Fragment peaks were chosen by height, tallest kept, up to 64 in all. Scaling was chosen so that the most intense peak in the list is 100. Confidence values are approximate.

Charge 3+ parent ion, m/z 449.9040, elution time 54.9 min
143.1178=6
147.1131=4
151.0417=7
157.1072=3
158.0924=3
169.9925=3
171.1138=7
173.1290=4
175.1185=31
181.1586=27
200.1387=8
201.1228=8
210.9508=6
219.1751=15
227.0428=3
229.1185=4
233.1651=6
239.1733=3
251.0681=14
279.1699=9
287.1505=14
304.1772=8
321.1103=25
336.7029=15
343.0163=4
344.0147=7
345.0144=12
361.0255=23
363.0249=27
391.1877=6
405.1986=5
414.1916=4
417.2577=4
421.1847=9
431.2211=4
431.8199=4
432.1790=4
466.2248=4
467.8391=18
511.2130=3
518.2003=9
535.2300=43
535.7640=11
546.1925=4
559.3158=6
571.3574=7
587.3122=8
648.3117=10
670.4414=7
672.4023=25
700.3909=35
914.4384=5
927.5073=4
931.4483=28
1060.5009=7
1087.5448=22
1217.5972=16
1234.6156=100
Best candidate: LFRPWLNMDR
Assignment confidence: 0.99
Mods: none; Chemical formula: C62H94N18O14S; Calculated mass: 1346.6918 Da; Precursor mass error: -1.2 ppm; Protein match: Branched-chain-amino-acid aminotransferase, mitochondrial (BCAT2, O15382); Species: Homo sapiens; Stretches of unproven order: P4-W5, M8-D9
Identified fragments:
143.1178=6 none
147.1131=4 none
151.0417=7 none
157.1072=3 y1-H2O
158.0924=3 y1-NH3
169.9925=3 none
171.1138=7 none
173.1290=4 none
175.1185=31 y1
181.1586=27 none
200.1387=8 none
201.1228=8 none
210.9508=6 none
219.1751=15 none
227.0428=3 none
229.1185=4 none
233.1651=6 a2
239.1733=3 none
251.0681=14 none
279.1699=9 none
287.1505=14 none
304.1772=8 int(FR)
321.1103=25 none
336.7029=15 none
343.0163=4 none
344.0147=7 none
345.0144=12 none
361.0255=23 none
363.0249=27 none
391.1877=6 none
405.1986=5 none
414.1916=4 none
417.2577=4 b3
421.1847=9 y3
431.2211=4 none
431.8199=4 none
432.1790=4 none
466.2248=4 y7^2
467.8391=18 none
511.2130=3 none
518.2003=9 y4-NH3
535.2300=43 y4
535.7640=11 y8-NH3^2
546.1925=4 none
559.3158=6 none
571.3574=7 none
587.3122=8 none
648.3117=10 y5
670.4414=7 none
672.4023=25 none
700.3909=35 b5
914.4384=5 none
927.5073=4 none
931.4483=28 y7
1060.5009=7 none
1087.5448=22 y8
1217.5972=16 y9-NH3
1234.6156=100 y9

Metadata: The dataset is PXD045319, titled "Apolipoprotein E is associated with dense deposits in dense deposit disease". Origin (species): Homo sapiens. Recorded for this sample: material: laser-microdissected glomeruli (FFPE kidney biopsy); clinical group: C3 glomerulonephritis. Proteins were digested with trypsin.